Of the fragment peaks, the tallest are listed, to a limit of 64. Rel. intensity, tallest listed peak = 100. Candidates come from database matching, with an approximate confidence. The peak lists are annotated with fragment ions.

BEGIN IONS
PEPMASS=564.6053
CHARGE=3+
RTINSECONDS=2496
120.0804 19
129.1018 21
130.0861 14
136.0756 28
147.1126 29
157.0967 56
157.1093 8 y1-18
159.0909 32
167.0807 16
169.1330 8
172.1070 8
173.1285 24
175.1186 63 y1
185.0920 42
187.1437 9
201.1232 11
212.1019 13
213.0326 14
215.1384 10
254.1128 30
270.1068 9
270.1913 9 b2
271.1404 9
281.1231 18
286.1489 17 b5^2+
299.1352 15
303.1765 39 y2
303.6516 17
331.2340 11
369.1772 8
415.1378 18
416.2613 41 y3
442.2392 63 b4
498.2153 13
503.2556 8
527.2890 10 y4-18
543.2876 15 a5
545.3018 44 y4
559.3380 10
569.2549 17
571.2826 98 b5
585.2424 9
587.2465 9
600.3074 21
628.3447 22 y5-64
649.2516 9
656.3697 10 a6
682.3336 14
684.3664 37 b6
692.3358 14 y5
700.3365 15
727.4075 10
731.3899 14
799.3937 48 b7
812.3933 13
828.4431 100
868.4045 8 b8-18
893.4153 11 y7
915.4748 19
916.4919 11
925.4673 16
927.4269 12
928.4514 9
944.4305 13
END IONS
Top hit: RIGDELDSNM[Oxidation]ELQR - very strong
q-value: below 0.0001
Source protein: Apoptosis regulator BAX (BAX, Q07812)
Protein's organism: Homo sapiens
Neutral mass: 1690.794 Da
Order not shown by the fragments: R1-I2, G3-D4, S8-N9

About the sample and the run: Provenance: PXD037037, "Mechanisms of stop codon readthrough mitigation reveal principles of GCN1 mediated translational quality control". The study's record names Caenorhabditis elegans and Homo sapiens. The peptides result from digestion with trypsin. Setup: Q Exactive HF, HCD.